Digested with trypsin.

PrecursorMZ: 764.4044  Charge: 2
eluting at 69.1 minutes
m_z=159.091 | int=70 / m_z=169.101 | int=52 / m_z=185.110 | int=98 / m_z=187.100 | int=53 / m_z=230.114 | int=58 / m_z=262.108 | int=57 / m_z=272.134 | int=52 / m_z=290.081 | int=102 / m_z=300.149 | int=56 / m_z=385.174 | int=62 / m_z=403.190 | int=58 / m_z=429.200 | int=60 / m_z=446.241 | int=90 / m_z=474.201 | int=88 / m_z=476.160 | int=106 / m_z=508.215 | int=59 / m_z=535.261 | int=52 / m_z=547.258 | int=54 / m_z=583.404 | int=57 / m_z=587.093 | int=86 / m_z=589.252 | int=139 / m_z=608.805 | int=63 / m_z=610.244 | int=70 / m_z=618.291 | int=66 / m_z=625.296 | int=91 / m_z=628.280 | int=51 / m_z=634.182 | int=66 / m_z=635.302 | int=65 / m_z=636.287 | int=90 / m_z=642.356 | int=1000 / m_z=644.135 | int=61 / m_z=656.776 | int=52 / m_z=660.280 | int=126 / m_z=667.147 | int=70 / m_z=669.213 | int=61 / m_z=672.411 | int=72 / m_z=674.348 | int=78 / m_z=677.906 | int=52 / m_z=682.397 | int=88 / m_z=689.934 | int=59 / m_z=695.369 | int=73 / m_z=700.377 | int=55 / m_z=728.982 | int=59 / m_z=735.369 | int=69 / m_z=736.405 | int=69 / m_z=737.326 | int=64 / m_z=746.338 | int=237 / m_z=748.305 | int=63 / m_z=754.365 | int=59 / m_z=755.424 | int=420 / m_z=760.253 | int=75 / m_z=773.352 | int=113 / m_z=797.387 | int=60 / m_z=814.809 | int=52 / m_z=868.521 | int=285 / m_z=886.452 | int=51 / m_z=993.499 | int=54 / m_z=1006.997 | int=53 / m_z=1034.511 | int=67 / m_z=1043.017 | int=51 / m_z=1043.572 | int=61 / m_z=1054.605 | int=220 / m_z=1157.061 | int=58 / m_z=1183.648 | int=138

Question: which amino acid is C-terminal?
R (arginine).

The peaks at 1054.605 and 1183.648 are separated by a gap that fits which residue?
The observed gap, 129.043, agrees with the residue mass of glutamate (E), 129.043.

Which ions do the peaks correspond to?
{"y4": 446.24, "y6 +PV": 642.36, "y8 +LL": 868.52, "y9 +W": 1054.61, "y10 +E": 1183.65, "b4": 474.20, "b5 +W": 660.28, "b7 +LL": 886.45, "int. C[Carbamidomethyl]EW": 476.16, "imm. W": 159.09}

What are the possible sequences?
AIC[Carbamidomethyl]EWLLPVSPSR
Match probability: 99%
Runners-up: none in contention

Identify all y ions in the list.
y4, y6, y8, y9 and y10.

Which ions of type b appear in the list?
b4, b5 and b7.

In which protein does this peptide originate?
Glycosyltransferase, putative (TGME49_315885, S8EQK9), residues 698 to 710.

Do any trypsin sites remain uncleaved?
No, none.